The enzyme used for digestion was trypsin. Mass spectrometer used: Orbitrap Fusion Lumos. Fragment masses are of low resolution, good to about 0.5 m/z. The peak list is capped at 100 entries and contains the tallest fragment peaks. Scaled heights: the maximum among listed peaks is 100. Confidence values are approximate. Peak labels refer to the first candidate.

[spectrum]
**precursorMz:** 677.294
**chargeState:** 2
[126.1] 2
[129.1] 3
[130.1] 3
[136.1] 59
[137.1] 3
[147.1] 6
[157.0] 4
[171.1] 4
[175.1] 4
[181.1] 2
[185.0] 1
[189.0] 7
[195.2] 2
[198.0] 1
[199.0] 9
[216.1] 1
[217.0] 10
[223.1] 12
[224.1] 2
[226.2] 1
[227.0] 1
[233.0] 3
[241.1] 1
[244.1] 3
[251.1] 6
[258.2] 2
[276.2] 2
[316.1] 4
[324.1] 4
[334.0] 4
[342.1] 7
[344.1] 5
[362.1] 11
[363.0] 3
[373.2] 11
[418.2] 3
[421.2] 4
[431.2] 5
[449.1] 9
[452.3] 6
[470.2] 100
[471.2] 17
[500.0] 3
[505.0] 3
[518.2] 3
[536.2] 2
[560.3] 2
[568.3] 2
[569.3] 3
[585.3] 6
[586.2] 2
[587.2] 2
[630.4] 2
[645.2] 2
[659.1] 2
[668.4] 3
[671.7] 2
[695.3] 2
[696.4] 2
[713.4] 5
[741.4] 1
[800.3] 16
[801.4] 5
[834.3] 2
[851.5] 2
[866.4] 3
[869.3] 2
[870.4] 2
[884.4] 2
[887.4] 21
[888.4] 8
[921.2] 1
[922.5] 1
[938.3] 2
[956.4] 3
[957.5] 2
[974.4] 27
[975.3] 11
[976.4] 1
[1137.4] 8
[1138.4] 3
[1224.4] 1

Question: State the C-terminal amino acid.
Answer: K = lysine.

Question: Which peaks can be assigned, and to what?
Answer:
* 147.1 = y(1)
* 276.2 = y(2)
* 373.2 = y(3)
* 470.2 = y(4)
* 585.3 = y(5)
* 713.4 = y(6)
* 800.3 = y(7)
* 887.4 = y(8)
* 974.4 = y(9)
* 1137.4 = y(10)
* 569.3 = y(10)++
* 217.0 = b(2)
* 129.1 = y(1)-H2O
* 452.3 = y(4)-H2O
* 696.4 = y(6)-NH3
* 869.3 = y(8)-H2O
* 870.4 = y(8)-NH3
* 956.4 = y(9)-H2O
* 199.0 = b(2)-H2O
* 362.1 = b(3)-H2O
* 449.1 = b(4)-H2O
* 536.2 = b(5)-H2O
* 866.4 = b(8)-H2O
* 189.0 = a(2)
* 668.4 = precursor-H2O++
* 136.1 = imm(Y)
* 363.0 = b(3)-H2O isotope
* 471.2 = y(4) isotope
* 586.2 = y(5) isotope
* 801.4 = y(7) isotope
* 888.4 = y(8) isotope
* 975.3 = y(9) isotope
* 1138.4 = y(10) isotope

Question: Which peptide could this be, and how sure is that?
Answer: {"ESYSSSQDPPEK": "99%"}

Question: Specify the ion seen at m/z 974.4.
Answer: The m/z 974.4 peak is y(9), meaning the last 9 residues (SSSQDPPEK), charge 1+.